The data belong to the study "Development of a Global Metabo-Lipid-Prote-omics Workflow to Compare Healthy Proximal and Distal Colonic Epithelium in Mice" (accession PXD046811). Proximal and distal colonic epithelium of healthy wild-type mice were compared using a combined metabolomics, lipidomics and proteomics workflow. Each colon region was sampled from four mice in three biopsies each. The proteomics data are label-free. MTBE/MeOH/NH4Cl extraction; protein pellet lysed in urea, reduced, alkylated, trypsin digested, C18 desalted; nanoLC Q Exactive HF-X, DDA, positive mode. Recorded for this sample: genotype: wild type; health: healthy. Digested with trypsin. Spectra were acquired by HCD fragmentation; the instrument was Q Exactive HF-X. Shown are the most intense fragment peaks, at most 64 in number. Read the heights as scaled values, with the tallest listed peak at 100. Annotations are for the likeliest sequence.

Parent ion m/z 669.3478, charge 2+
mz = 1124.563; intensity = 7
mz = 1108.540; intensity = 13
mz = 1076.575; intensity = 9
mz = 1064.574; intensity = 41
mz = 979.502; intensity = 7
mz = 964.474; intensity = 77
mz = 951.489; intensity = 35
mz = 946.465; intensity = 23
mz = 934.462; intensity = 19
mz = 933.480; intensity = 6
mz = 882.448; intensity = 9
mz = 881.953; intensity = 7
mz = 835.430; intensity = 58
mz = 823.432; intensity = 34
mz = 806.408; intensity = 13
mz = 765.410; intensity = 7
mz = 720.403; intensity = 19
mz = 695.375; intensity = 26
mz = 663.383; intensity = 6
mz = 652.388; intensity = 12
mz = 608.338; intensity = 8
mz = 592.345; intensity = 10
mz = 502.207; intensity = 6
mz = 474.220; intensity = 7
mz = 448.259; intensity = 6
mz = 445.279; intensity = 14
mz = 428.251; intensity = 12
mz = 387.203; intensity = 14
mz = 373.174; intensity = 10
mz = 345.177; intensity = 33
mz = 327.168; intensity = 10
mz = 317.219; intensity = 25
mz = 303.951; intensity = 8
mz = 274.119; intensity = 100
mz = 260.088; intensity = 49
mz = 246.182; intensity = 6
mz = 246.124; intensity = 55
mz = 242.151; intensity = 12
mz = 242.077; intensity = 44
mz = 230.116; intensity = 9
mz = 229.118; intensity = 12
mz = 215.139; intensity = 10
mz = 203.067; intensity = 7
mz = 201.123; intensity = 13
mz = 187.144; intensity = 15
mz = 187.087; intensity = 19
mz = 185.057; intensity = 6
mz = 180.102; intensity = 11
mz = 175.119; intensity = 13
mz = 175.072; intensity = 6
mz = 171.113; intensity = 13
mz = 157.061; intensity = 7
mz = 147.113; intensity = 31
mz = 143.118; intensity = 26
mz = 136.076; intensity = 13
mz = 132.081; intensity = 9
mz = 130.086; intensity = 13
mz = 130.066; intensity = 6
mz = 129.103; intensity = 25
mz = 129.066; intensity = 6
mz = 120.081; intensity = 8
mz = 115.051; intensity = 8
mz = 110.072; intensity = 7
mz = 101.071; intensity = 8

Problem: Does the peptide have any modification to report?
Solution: No reportable modification.

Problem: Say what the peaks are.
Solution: 147.113 [y1 +K], 246.182 [y2 +V], 317.219 [y3 +A], 445.279 [y4 +Q], 608.338 [y5 +Y], 695.375 [y6 +S], 823.432 [y7 +Q], 951.489 [y8 +Q], 1064.574 [y9 +L], 274.119 [b2 +SW], 387.203 [b3 +L], 129.103 [y1-H2O], 130.086 [y1-NH3], 428.251 [y4-NH3], 806.408 [y7-NH3], 933.480 [y8-H2O], 934.462 [y8-NH3], 246.124 [a2], 143.118 [internal AV-CO], 171.113 [internal AV], 242.151 [internal LQ], 101.071 [Q immonium], 136.076 [Y immonium]

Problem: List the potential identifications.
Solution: SWLQQSYQAVK (near certain)

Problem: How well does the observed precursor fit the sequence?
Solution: Using the theoretical m/z of 669.3461, one obtains an error of +2.6 ppm.